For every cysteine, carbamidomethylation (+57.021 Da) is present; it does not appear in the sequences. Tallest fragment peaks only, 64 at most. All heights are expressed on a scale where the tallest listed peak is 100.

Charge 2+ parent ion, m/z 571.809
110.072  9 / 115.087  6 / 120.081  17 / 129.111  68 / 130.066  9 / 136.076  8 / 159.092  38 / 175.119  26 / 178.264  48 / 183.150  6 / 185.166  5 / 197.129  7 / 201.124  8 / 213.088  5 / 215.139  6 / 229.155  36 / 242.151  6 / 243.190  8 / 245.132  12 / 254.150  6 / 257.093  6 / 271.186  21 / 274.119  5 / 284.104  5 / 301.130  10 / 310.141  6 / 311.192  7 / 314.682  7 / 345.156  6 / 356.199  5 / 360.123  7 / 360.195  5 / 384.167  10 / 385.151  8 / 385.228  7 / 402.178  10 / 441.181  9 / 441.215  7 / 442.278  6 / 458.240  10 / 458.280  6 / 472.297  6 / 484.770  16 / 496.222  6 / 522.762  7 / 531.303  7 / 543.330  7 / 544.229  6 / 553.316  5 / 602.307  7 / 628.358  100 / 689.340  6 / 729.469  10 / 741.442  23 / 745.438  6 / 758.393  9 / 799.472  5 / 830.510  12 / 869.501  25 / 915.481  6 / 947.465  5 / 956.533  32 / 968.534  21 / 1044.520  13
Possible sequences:
* WSQLPGLWR	secure
PTMs: none
Calculated mass: 1141.6033 Da
Intensity explained: 35%
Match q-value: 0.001
From protein: Lipopolysaccharide core biosynthesis mannosyltransferase protein (lpcC, Q2K5Z9)
Position in protein: 52-60
Residues the ladder does not order: G6-W8
Assigned peaks:
159.09	immonium W
175.12	y1
274.12	b2
314.68	y5^2+
384.17	b3-H2O
385.15	b3-NH3
402.18	b3
531.30	y4
628.36	y5
741.44	y6
869.50	y7
956.53	y8

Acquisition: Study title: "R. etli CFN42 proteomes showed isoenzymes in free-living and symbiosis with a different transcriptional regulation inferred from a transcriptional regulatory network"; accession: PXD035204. Derived from Rhizobium etli CFN 42. Comparative proteomics of Rhizobium etli CFN42 grown free-living for 6 h in ammonium-succinate minimal medium versus bacteroids isolated from Phaseolus vulgaris nodules at 18 days post-inoculation. Protein profiles were used to identify condition-specific isoenzymes and to infer transcriptional regulatory networks for each state. Sample details: strain: CFN42; material: free-living cells; setting: free-living culture; time: 6 h growth; medium: minimal medium with ammonium chloride and succinate. Protease: trypsin. Spectra from LTQ, fragmentation method HCD.